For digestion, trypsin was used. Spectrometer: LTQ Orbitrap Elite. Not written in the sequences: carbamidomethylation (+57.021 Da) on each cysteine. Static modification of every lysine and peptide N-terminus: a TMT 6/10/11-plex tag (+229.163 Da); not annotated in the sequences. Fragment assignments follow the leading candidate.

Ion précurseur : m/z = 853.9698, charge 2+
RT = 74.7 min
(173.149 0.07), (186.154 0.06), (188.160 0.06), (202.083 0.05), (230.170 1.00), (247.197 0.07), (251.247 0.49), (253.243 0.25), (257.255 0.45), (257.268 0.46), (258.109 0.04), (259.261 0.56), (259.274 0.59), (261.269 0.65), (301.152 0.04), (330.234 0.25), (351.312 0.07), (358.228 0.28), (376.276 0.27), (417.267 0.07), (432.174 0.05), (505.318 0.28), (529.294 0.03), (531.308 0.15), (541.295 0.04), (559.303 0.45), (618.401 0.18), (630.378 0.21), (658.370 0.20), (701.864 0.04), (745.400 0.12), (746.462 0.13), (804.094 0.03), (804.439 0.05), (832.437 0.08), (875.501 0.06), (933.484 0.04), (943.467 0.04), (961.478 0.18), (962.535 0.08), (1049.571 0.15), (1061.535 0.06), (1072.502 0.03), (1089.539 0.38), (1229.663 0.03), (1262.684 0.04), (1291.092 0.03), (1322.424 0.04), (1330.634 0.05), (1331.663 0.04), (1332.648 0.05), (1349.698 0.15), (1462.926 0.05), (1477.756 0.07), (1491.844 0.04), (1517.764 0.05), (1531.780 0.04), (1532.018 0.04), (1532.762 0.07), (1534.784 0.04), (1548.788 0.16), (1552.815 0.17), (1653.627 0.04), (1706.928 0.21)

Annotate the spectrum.
y1 +K (376.276), y2 +E (505.318), y3 +I (618.401), y4 +Q (746.462), y5 +E (875.501), y6 +S (962.535), y7 +S (1049.571), y9 +NV (1262.684), y10 +S (1349.698), b1 +Q (358.228), b3 +SN (559.303), b4 +V (658.370), b5 +S (745.400), b6 +S (832.437), b7 +E (961.478), b8 +Q (1089.539), b10 +IE (1331.663), b3-H2O (541.295), b7-H2O (943.467), b8-NH3 (1072.502), a1 (330.234), a2 (417.267), a3 (531.308), a4 (630.378), a6 (804.439), a7 (933.484), a8 (1061.535), parent (1706.928), internal SNV (301.152), internal SSEQ (432.174), tag ion (230.170)

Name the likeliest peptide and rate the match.
* QSNVSSEQIEK | almost certain